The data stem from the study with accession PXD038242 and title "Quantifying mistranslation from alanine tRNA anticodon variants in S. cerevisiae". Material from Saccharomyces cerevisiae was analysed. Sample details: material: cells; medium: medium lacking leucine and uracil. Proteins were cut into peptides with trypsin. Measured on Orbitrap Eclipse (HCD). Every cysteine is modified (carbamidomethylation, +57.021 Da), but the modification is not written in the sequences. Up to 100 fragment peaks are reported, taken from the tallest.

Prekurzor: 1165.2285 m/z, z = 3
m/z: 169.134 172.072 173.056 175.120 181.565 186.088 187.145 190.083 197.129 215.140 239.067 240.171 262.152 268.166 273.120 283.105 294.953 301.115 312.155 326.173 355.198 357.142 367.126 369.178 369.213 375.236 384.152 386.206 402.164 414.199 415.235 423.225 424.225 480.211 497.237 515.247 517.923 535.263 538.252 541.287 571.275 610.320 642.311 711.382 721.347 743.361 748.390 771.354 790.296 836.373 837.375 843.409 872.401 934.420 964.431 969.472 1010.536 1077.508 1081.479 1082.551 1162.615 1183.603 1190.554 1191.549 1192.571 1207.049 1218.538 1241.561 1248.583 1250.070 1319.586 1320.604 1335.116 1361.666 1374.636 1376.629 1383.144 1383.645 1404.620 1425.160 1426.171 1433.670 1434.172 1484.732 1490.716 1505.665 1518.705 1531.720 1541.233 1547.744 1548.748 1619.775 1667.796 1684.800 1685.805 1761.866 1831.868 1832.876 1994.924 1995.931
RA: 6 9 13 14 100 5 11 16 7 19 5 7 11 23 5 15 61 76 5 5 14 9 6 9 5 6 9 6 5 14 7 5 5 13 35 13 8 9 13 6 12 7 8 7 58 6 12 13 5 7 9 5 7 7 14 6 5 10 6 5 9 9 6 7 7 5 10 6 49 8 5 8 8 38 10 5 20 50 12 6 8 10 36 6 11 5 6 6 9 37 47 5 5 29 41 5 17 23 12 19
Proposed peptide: DGQITITPK(ac)SSEAEYFHWLGNIQDWCISR [very high]
Mass error: +6.5 ppm | Share of listed intensity explained: 54% | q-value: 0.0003 | Organism: Saccharomyces cerevisiae | Observed mass: 3492.664 Da
Annotation:
mz,ion
173.056,b(2)
175.120,y(1)
262.152,y(2)
273.120,a(3)
283.105,b(3)-H2O
301.115,b(3)
355.198,int PK(ac)S
369.213,int TPK(ac)
375.236,y(3)
386.206,a(4)
414.199,b(4)
497.237,b(5)-H2O
515.247,b(5)
535.263,y(4)
571.275,int PK(ac)SSE
610.320,b(6)-H2O
642.311,int PK(ac)SSEA
721.347,y(5)
836.373,y(6)
964.431,y(7)
1077.508,y(8)
1191.549,y(9)
1248.583,y(10)
1361.666,y(11)
1374.636,y(22)-NH3++
1383.144,y(22)++
1383.645,y(22)++ iso1
1425.160,y(23)-NH3++
1433.670,y(23)++
1531.720,y(25)-H2O++
1547.744,y(12)
1548.748,y(12) iso1
1667.796,y(13)-NH3
1684.800,y(13)
1685.805,y(13) iso1
1831.868,y(14)
1832.876,y(14) iso1
1994.924,y(15)
1995.931,y(15) iso1